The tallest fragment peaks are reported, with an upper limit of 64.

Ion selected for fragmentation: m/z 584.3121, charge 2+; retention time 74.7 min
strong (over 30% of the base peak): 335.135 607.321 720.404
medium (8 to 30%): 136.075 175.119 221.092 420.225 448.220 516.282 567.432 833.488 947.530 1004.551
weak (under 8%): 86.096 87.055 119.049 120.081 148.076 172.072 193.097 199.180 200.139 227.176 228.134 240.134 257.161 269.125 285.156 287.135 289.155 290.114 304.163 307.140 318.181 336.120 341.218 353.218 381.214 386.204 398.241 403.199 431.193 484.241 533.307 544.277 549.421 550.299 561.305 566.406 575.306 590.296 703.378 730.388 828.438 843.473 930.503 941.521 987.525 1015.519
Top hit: YGNLIGFVER [0.99]
Calculated mass: 1166.6084 Da; Precursor error: +1.1 ppm; Explained intensity: 84%; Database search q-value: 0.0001; Species: Pisum sativum; Residues whose order the peaks leave open: F7-V8
Peak assignments:
86.096: imm(L/I)
87.055: imm(N)
120.081: imm(F)
136.075: imm(Y)
172.072: internal-GN
175.119: y1
193.097: a2
199.180: internal-LI-CO
200.139: internal-NL-CO
221.092: b2
227.176: internal-LI
228.134: internal-NL
285.156: internal-GNL
287.135: y2-NH3
304.163: y2
307.140: a3
318.181: internal-IGF
335.135: b3
341.218: internal-NLI
386.204: y3-NH3
398.241: internal-GNLI
420.225: a4
431.193: b4-NH3
448.220: b4
533.307: a5
544.277: b5-NH3
550.299: y4
561.305: b5
575.306: p-H2O(2+)
590.296: y5-NH3
607.321: y5
703.378: y6-NH3
720.404: y6
833.488: y7
930.503: y8-NH3
947.530: y8
987.525: y9-NH3
1004.551: y9

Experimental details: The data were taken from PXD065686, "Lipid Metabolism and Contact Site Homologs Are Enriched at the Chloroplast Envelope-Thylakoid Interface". Sample: Lathyrus oleraceus. The sample: material: chloroplast membrane fraction; extract: sucrose gradient membrane fraction, in-gel tryptic digest. Enzyme: trypsin. Which instrument? Orbitrap Eclipse.